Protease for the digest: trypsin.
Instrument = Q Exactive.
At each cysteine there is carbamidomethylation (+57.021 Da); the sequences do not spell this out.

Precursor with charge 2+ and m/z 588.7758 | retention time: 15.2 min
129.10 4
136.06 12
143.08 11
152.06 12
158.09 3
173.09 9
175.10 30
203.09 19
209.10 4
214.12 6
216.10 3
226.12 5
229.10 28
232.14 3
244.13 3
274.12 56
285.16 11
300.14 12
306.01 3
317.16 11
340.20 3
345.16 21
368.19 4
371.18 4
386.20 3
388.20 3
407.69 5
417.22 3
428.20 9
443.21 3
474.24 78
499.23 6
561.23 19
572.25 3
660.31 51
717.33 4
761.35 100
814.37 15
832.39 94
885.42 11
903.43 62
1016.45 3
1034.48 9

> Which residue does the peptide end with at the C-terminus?
Arginine (R)

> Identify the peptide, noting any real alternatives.
- AAMAATADGGQGR - 99%

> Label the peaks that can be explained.
* 143.08 = b2
* 158.09 = y1-NH3
* 173.09 = internal AT
* 203.09 = internal AM
* 226.12 = internal AAT-H2O
* 232.14 = y2
* 244.13 = internal AAT
* 274.12 = b3
* 317.16 = a4
* 345.16 = b4
* 407.69 = y9-H2O 2+
* 443.21 = y10-H2O 2+
* 474.24 = y5
* 499.23 = b6-H2O
* 572.25 = y6-NH3
* 660.31 = y7
* 761.35 = y8
* 814.37 = y9-H2O
* 832.39 = y9
* 885.42 = y10-H2O
* 903.43 = y10
* 1034.48 = y11

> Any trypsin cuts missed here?
There are none.

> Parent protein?
Hypothetical cytochrome c-type biogenesis protein (BruAb1_0626, Q57ED3), residues 78 to 90.